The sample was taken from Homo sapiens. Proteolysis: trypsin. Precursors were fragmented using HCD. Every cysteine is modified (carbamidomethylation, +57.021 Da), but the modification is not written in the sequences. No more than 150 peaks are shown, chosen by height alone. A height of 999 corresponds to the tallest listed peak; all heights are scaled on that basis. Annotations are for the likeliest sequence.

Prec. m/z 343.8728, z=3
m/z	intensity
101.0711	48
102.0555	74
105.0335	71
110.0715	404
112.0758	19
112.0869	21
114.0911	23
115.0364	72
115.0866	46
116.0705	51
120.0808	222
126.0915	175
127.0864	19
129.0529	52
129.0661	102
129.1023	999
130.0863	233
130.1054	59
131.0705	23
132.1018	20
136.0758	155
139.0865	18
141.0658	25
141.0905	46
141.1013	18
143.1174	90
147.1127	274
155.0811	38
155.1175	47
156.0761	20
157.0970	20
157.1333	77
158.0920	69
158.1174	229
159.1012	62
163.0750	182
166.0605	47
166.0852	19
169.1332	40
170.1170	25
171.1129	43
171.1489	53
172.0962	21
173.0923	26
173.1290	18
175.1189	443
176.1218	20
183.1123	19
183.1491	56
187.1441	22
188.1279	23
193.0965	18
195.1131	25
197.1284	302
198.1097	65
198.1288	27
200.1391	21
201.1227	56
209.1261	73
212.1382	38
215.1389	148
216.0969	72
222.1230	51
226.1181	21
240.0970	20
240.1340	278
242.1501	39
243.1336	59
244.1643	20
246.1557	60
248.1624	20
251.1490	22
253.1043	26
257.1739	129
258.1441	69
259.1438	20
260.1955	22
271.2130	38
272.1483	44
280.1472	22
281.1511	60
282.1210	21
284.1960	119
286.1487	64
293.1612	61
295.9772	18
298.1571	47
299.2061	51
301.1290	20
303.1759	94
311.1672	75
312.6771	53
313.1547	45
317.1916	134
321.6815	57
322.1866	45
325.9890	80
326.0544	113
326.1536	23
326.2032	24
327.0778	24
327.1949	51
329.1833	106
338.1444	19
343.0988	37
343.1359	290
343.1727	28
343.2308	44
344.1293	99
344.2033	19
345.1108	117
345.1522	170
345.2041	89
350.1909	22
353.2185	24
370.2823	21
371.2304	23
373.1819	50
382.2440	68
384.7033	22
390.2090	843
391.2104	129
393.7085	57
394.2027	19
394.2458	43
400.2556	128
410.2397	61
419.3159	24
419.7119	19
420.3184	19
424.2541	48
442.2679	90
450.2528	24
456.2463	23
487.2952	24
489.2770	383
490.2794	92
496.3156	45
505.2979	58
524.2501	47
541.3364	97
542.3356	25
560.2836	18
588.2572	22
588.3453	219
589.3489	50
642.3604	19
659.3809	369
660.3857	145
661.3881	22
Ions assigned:
175.1189 → y1
303.1759 → y2
390.2090 → y3
489.2770 → y4
588.3453 → y5
659.3809 → y6
394.2458 → y7(2+)
243.1336 → b2
371.2304 → b3
442.2679 → b4
541.3364 → b5
158.0920 → y1-NH3
286.1487 → y2-NH3
373.1819 → y3-NH3
642.3604 → y6-NH3
321.6815 → y6-NH3(2+)
450.2528 → y8-NH3(2+)
353.2185 → b3-H2O
424.2541 → b4-H2O
215.1389 → a2
299.2061 → internal-KAV
329.1833 → internal-EKA
101.0711 → immonium Q
102.0555 → immonium E
112.0869 → immonium R-NH3
176.1218 → y1 13C
322.1866 → y6-NH3(2+) 13C
391.2104 → y3 13C
490.2794 → y4 13C
542.3356 → b5 13C
589.3489 → y5 13C
660.3857 → y6 13C
661.3881 → y6 13C2
Candidate: IEKAVVSQR 99%
Theoretical neutral mass: 1028.5978 Da; Bond coverage: 7 of 8; From protein: Endoplasmin (HSP90B1, P14625); Species: Homo sapiens; Residues whose order the peaks leave open: I1-E2